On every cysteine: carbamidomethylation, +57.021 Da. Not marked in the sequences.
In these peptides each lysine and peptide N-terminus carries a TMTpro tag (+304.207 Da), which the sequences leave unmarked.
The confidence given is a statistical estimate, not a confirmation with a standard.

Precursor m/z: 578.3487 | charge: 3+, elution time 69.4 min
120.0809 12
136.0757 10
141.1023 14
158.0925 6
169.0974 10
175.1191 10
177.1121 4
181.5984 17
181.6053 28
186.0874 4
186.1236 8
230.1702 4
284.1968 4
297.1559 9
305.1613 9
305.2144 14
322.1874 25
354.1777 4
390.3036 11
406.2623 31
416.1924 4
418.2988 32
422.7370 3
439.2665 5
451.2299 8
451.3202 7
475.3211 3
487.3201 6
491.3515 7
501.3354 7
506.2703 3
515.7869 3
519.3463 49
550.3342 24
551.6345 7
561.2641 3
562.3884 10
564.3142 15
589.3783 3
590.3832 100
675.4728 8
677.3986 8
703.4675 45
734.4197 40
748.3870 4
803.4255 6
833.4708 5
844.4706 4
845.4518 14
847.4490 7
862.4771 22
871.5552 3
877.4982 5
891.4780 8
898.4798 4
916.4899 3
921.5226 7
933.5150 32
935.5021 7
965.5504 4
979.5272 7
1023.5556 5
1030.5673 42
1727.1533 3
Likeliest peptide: TIALPAQGLIEFR (0.99)
Formula: C74[13C]7H134N18[15N]2O21; Theoretical neutral mass: 1732.0208 Da; Mass error: +2.0 ppm; Bond coverage: 12 of 12; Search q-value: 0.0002; Precursor neutral mass: 1732.024 Da; Peptide ends: one end was not made by the enzyme; Order not fixed by the main ion series: none
Annotation: [(120.08, "Imm-F"), (141.10, "internal PA-CO"), (158.09, "y1-NH3"), (169.10, "internal PA"), (175.12, "y1"), (186.09, "internal QG"), (284.20, "internal GLI"), (297.16, "internal PAQ"), (305.16, "y2-NH3"), (305.21, "whole tag"), (322.19, "y2"), (354.18, "internal PAQG"), (406.26, "b1"), (422.74, "y7-H2O++"), (451.23, "y3"), (491.35, "a2"), (501.34, "b2-H2O"), (515.79, "y9++"), (519.35, "b2"), (562.39, "a3"), (564.31, "y4"), (590.38, "b3"), (675.47, "a4"), (677.40, "y5"), (703.47, "b4"), (734.42, "y6"), (844.47, "y7-H2O"), (845.45, "y7-NH3"), (862.48, "y7"), (871.56, "b6"), (916.49, "y8-NH3"), (933.52, "y8"), (1030.57, "y9")]

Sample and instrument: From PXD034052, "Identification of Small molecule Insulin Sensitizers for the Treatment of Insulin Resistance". The sample material stems from Mus musculus. Reduction, alkylation, SP3 cleanup, trypsin/Lys-C digestion, TMTpro-16plex labelling, pooling, basic pH reverse-phase fractionation (24 fractions, 12 analysed), stage-tip desalting, LC-MS/MS on Orbitrap Eclipse. Conditions of this sample: multiplex: pooled TMTpro-16plex channels of mixed experimental conditions. For digestion, trypsin was used. The peptide ions were fragmented by HCD; the mass spectrometer was Orbitrap Eclipse.